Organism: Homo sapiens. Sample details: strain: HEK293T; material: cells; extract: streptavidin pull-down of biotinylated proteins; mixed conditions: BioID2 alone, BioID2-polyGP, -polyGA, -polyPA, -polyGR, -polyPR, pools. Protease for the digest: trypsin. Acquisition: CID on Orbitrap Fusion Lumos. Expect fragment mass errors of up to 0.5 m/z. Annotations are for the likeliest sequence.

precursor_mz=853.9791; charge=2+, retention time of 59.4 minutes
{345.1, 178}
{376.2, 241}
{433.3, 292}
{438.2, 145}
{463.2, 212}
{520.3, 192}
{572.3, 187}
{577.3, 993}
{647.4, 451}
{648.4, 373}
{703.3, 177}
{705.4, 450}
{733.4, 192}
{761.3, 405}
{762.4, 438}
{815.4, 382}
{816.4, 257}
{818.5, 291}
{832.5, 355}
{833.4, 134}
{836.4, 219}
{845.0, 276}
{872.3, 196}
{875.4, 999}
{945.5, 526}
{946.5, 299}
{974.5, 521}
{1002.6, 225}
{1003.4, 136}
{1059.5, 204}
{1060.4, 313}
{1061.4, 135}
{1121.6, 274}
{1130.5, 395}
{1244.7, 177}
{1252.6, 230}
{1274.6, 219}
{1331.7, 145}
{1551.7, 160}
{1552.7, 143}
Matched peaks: 376.2 = y1 | 433.3 = y2 | 520.3 = y3 | 577.3 = y4 | 705.4 = y5 | 818.5 = y6 | 875.4 = y7 | 974.5 = y8 | 1121.6 = y9 | 1252.6 = y10 | 733.4 = b6 | 832.5 = b7 | 1002.6 = b9 | 1130.5 = b10 | 1274.6 = b12 | 1331.7 = b13 | 438.2 = b4-NH3 | 815.4 = b7-NH3 | 872.3 = b8-NH3 | 845.0 = precursor-H2O++ | 816.4 = b7-NH3 isotope | 833.4 = b7 isotope | 1003.4 = b9 isotope
Assignment: QNVIMFVGLQGSGK[TMT6plex]
ID confidence: 99%
Other possibilities: none
Elemental formula: C73[13C]4H128N19[15N]O21S; Theoretical neutral mass: 1705.9388 Da; Precursor error: +2.8 ppm; Matched intensity: 62%; Protein match: Signal recognition particle subunit SRP54 (SRP54, P61011); Order not shown by the fragments: Q1-I4